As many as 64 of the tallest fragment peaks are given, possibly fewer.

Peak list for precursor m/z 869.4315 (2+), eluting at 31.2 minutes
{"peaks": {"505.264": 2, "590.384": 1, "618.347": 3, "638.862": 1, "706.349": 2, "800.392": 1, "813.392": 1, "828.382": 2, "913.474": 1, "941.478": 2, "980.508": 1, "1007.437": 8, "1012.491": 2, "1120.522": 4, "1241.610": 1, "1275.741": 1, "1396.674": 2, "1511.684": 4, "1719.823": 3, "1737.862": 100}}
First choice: LLDYLLGEDHGTTYK (confidence 90%)
Modified residues: none
Monoisotopic mass: 1736.8621 Da
Bonds covered: 6 of 14
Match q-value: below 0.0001
Source protein: DUF21-domain-containing protein (PDIGIT_LOCUS4987, A0A9W4XHC2)
Observed mass: 1736.848 Da
Fragment matches: {"p": 1737.862, "y9": 1007.437, "y13": 1511.684, "y10": 1120.522, "b5": 618.347, "b4": 505.264, "y6": 706.349, "y12": 1396.674}

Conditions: organism=Periconia digitata. Sample conditions: strain: Y3 (CNCM I-4278); material: mycelium. Proteolytic enzyme: trypsin. The experiment used timsTOF Pro as its mass spectrometer.